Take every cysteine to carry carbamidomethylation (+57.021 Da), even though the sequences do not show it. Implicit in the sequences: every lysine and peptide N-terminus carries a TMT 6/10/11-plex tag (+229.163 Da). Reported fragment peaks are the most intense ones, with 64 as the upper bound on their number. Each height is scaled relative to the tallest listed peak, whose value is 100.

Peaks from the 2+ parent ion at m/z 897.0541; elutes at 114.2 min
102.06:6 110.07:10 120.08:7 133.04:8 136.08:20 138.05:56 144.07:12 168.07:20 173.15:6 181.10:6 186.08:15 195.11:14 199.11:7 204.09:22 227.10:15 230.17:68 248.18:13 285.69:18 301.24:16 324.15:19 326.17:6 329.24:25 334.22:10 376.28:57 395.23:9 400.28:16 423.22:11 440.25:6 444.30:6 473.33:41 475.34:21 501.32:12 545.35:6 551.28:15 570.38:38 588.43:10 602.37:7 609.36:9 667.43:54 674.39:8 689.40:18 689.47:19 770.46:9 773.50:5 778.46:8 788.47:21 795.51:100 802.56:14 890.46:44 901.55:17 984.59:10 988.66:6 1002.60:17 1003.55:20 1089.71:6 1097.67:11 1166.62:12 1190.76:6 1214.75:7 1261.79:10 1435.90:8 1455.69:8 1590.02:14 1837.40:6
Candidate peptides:
1. VATTSVITIVK with O-linked sugar of composition HexNAc1 (+203.079 Da) (unlocalised): 0.90
Observed mass: 1792.094 Da
Identified fragments:
138.05 → ox HexNAc fragment
144.07 → ox HexNAc fragment
168.07 → ox HexNAc-2H2O
186.08 → ox HexNAc-H2O
204.09 → ox HexNAc
230.17 → intact tag
301.24 → a1+
329.24 → b1+
376.28 → y1+
400.28 → b2+
473.33 → a3+
475.34 → y2+
501.32 → b3+
588.43 → y3+
602.37 → b4+
689.40 → b5+
689.47 → y4+
770.46 → b6-H2O+
788.47 → b6+
795.51 → Y0++
802.56 → y5+
901.55 → b7+
984.59 → b8-H2O+
988.66 → y7+
1002.60 → b8+
1089.71 → y8+
1097.67 → b9-H2O+
1190.76 → y9+
1214.75 → b10+
1261.79 → y10+
1590.02 → Y0+

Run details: Sample source (organism): Mus musculus. Proteolytic enzyme: trypsin. The mass spectrometer used was Q Exactive, with HCD as the fragmentation method.